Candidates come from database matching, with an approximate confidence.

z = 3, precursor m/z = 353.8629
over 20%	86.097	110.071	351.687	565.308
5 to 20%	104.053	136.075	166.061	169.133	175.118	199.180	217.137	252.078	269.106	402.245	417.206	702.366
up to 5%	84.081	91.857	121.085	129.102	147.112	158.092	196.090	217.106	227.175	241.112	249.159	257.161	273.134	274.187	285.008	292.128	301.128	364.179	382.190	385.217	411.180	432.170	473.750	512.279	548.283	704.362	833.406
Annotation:
ion	m/z
y1 +R	175.118
y2 +V	274.187
y3 +Q	402.245
y4 +Y	565.308
y5 +H	702.366
y5²⁺	351.687
y6 +M	833.406
y6²⁺	417.206
y7²⁺ +L	473.750
b2 +LL	227.175
y1-NH3	158.092
y2-NH3	257.161
y3-NH3	385.217
y4-NH3	548.283
a2	199.180
internal MH-CO	241.112
internal MH	269.106
internal HY-CO	273.134
internal YQ	292.128
internal HY	301.128
internal LMH	382.190
internal MHY	432.170
immonium L/I	86.097
immonium M	104.053
immonium H	110.071
immonium Y	136.075
Potential peptides: {"LLMHYQVR": "firm"}
PTMs: none
Chemical formula: C48H78N14O11S
Calculated mass: 1058.5695 Da
Mass error: -2.5 ppm
Order not shown by the fragments: none

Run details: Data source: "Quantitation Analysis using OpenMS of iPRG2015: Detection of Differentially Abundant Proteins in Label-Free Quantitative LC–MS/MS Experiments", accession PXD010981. organism=Saccharomyces cerevisiae. Benchmark study testing how statistical analysis affects the detection of differentially abundant proteins in label-free LC-MS/MS. Four samples with a constant yeast tryptic digest background were spiked with six proteins at different known amounts, and each sample was analysed in three acquisitions. This project holds the OpenMS analysis exported to mzTab. Experimental condition: strain: S288c (ATCC 204508); material: tryptic digest of whole cells with spiked-in protein digests; spike-in mixture: sample 1. Enzyme: trypsin. MS instrument: Q Exactive | fragmentation: HCD.